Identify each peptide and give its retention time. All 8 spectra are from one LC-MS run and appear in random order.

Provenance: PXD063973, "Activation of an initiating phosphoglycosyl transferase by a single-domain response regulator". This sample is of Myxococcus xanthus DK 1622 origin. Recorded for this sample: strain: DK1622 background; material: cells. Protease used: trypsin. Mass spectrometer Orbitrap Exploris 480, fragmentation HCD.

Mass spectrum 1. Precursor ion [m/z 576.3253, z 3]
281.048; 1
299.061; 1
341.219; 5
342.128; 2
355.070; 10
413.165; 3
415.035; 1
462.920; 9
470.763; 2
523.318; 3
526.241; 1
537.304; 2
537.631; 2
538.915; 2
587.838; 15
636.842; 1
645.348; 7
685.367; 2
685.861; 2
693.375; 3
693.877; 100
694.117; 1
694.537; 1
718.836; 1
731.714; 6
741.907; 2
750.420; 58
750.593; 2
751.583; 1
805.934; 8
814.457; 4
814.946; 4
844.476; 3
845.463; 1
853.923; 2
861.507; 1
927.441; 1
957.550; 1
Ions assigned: 341.219 = b3, 342.128 = int(PDE), 413.165 = int(PDEA), 462.920 = y12+++, 523.318 = y9++, 587.838 = y10++, 636.842 = y11-NH3++, 645.348 = y11++, 685.367 = y12-NH3++, 693.877 = y12++, 741.907 = y13-NH3++, 750.420 = y13++, 805.934 = y14-NH3++, 814.457 = y14++, 844.476 = y7-NH3, 861.507 = y7
Top hit: VQLPDEAIAVVFNRR
Reliability: very high
Retention time: 32.7 min

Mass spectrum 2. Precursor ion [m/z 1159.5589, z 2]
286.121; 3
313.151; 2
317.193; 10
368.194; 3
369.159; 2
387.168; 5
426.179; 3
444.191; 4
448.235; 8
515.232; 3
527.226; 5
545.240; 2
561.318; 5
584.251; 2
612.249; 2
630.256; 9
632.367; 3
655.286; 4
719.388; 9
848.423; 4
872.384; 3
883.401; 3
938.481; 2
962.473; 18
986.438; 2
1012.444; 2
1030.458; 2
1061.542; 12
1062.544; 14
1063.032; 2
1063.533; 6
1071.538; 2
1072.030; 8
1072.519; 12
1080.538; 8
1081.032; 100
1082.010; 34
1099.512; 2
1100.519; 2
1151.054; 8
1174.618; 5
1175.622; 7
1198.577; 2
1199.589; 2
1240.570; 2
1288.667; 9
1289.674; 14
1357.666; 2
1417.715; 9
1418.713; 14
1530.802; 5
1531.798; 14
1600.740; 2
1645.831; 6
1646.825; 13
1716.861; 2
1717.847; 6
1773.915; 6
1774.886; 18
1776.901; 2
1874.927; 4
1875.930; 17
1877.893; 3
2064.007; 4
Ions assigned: 286.121 = int(PGM), 313.151 = b4, 317.193 = y3, 387.168 = int(TPGM), 426.179 = b5-H2O, 444.191 = b5, 448.235 = y4, 515.232 = int(PGMTGA), 527.226 = b6-H2O, 545.240 = b6, 561.318 = y5, 584.251 = b7-H2O, 655.286 = b8-H2O, 719.388 = y7, 848.423 = y8, 883.401 = b10-H2O, 962.473 = y9, 1012.444 = b11-H2O, 1030.458 = b11, 1061.542 = y10, 1062.544 = y10 13C, 1080.538 = y21++, 1151.054 = precursor-NH3++, 1174.618 = y11, 1240.570 = b13-NH3, 1288.667 = y12, 1289.674 = y12 13C, 1417.715 = y13, 1418.713 = y13 13C, 1530.802 = y14, 1645.831 = y15, 1716.861 = y16, 1874.927 = y18
Top hit: GTPGMTGADLENLVNESALMAAR
Reliability: very high
Retention time: 36.8 min

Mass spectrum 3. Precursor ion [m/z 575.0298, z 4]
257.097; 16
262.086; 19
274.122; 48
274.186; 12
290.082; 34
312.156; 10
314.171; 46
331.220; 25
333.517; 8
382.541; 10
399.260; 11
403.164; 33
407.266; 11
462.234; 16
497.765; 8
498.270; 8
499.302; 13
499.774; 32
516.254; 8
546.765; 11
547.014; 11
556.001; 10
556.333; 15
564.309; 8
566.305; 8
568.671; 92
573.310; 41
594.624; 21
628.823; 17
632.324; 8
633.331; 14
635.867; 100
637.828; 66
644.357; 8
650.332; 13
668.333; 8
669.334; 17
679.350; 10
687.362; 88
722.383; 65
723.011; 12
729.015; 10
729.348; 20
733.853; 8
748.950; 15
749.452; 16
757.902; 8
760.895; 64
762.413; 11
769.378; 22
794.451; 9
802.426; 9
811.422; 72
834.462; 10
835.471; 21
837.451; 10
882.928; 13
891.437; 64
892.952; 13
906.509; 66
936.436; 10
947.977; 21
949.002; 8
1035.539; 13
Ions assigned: 262.086 = int(C(cam)T), 274.122 = b2, 290.082 = int(C(cam)E), 331.220 = y2, 333.517 = y8+++, 382.541 = y9+++, 403.164 = b3, 499.774 = y8++, 516.254 = b4, 546.765 = y17++++, 547.014 = y17++++ 13C, 564.309 = y9-H2O++, 573.310 = y9++, 594.624 = y14+++, 628.823 = y10-H2O++, 632.324 = y15+++, 637.828 = y10++, 687.362 = y11++, 760.895 = y12++, 802.426 = y13-H2O++, 811.422 = y13++, 882.928 = y14-NH3++, 891.437 = y14++, 947.977 = y15++
Top hit: LC(cam)ELC(cam)TFVEFPKETPDRR
Reliability: very high
Likely interfering peptide: IEAIFITEGR (2+), giving 314.171 = b3, 462.234 = y4, 722.383 = y6, 835.471 = y7, 906.509 = y8
Retention time: 27.0 min

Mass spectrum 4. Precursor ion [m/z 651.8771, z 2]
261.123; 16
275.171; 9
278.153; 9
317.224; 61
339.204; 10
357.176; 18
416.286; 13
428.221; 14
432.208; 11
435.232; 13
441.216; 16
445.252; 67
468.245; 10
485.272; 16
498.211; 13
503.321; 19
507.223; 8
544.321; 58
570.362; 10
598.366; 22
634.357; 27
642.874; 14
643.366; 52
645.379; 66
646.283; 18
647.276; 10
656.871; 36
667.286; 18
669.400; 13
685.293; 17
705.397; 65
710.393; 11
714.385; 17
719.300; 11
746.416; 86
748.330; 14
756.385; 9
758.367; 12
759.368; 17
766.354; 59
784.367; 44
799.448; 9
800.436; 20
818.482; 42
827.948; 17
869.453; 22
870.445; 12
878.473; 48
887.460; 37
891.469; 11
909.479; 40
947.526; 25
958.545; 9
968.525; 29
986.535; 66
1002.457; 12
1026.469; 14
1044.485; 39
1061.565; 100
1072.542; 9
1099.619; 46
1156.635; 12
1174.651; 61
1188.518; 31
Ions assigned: 339.204 = b3-NH3, 357.176 = int(LNE), 416.286 = y4, 435.232 = b8-H2O++, 468.245 = b4-NH3, 485.272 = b4, 503.321 = y5, 634.357 = y6, 642.874 = precursor-H2O++, 643.366 = precursor-NH3++, 669.400 = b6, 705.397 = y7, 800.436 = b7, 818.482 = y8, 869.453 = b8-H2O, 870.445 = b8-NH3, 887.460 = b8, 947.526 = y9, 958.545 = a9, 968.525 = b9-H2O, 986.535 = b9, 1061.565 = y10, 1099.619 = b10, 1156.635 = b11, 1174.651 = y11
Top hit: KLNEIAMSVIGK
Reliability: very high
Likely interfering peptide: ESLMHSVPYYTTVQAAR (3+), giving 445.252 = y4, 544.321 = y5, 746.416 = y7, 784.367 = b7, 909.479 = y8, 1044.485 = b9, 1072.542 = y9
Retention time: 23.8 min

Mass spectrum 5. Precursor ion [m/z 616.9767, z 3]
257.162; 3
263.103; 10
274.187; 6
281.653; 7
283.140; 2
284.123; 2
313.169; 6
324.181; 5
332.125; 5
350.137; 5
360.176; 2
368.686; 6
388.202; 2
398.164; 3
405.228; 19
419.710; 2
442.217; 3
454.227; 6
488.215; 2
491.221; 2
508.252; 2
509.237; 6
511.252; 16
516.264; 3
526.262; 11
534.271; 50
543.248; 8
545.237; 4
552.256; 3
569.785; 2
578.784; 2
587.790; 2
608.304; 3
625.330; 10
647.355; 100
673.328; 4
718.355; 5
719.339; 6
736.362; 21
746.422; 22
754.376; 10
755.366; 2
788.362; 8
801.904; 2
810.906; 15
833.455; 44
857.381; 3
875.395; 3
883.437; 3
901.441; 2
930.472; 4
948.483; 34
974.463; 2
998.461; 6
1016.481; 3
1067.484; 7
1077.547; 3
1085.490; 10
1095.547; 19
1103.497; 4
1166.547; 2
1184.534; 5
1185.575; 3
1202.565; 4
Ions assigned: 257.162 = y2-NH3, 263.103 = int(FD), 274.187 = y2, 283.140 = int(GPQ), 324.181 = y5++, 332.125 = int(FDS-H2O), 350.137 = int(FDS), 368.686 = b7-H2O++, 388.202 = y3-NH3, 398.164 = int(DGPQ), 405.228 = y3, 442.217 = b8-H2O++, 454.227 = b4-H2O, 488.215 = int(PQFD), 511.252 = b5-H2O, 516.264 = y4-H2O, 534.271 = y4, 543.248 = b10-H2O++, 552.256 = b10++, 608.304 = b6-H2O, 647.355 = y5, 736.362 = b7-H2O, 746.422 = y6, 754.376 = b7, 801.904 = y14-H2O++, 810.906 = y14++, 833.455 = y7, 883.437 = b8-H2O, 901.441 = b8, 930.472 = y8-H2O, 948.483 = y8, 998.461 = b9-H2O, 1077.547 = y9-H2O, 1085.490 = b10-H2O, 1095.547 = y9, 1103.497 = b10, 1202.565 = b11
Top hit: EVKDGPQFDSVLEMVR
Reliability: very high
Retention time: 30.5 min

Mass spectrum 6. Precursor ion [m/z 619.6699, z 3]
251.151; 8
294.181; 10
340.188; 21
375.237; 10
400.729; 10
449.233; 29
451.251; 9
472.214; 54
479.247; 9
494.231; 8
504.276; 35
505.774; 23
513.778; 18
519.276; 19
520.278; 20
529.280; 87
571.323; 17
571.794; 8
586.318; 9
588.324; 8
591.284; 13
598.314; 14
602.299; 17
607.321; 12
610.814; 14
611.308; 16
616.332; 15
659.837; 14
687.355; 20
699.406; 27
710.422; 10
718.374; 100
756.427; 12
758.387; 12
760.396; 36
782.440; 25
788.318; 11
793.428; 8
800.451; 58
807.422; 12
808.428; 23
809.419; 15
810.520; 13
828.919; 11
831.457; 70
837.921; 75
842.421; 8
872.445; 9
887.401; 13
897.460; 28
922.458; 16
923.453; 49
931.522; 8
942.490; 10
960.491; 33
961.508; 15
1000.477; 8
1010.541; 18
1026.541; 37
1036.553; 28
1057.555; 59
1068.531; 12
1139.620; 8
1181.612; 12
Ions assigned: 340.188 = int(PEL), 375.237 = y3, 400.729 = b8++, 504.276 = y4, 513.778 = b10++, 520.278 = y9-H2O++, 529.280 = y9++, 586.318 = b6, 699.406 = b7, 718.374 = y6, 782.440 = b8-H2O, 800.451 = b8, 808.428 = y14++, 831.457 = y7, 942.490 = y8-H2O, 960.491 = y8, 1026.541 = b10, 1057.555 = y9, 1139.620 = b11
Top hit: LAGKSELTPELVDESLR
Reliability: very high
Retention time: 25.3 min

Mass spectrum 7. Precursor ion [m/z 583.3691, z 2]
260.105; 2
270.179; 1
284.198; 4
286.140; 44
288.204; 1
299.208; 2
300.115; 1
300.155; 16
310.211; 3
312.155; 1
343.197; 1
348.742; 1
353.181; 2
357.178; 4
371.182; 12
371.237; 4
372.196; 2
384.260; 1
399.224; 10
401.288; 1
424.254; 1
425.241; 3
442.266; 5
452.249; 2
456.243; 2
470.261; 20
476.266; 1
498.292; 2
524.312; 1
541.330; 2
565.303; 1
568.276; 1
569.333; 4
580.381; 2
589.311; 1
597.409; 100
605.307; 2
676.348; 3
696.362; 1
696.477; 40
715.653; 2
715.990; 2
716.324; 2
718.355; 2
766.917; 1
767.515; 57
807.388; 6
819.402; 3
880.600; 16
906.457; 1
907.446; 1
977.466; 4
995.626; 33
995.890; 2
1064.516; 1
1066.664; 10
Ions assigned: 284.198 = int(LAV), 286.140 = b3, 288.204 = y2, 299.208 = y5++, 300.155 = int(ADL), 310.211 = int(PVL), 348.742 = y6++, 384.260 = y7++, 399.224 = b4, 401.288 = y3, 442.266 = a5, 452.249 = b5-H2O, 470.261 = b5, 569.333 = b6, 580.381 = y5-NH3, 597.409 = y5, 696.477 = y6, 767.515 = y7, 880.600 = y8, 995.626 = y9, 1066.664 = y10
Top hit: VADLAVPVLIR
Reliability: very high
Retention time: 32.7 min

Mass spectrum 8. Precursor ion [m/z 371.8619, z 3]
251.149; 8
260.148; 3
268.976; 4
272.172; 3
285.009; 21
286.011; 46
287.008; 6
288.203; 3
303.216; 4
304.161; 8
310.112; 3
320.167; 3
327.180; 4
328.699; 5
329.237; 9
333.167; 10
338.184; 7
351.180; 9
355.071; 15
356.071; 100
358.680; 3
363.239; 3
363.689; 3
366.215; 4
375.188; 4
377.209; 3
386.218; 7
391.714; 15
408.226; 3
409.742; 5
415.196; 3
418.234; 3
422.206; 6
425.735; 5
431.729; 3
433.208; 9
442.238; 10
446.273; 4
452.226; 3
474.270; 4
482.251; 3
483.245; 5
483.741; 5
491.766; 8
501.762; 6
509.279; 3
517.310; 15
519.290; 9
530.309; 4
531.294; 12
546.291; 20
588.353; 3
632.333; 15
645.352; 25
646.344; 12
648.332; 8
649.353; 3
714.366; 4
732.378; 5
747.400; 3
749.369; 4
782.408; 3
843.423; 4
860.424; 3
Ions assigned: 304.161 = y2, 391.714 = y6++, 415.196 = y3-H2O, 433.208 = y3, 442.238 = y7++, 491.766 = y8++, 546.291 = y4, 645.352 = y5, 782.408 = y6
Top hit: MVTHVIEER
Reliability: very high
Retention time: 13.9 min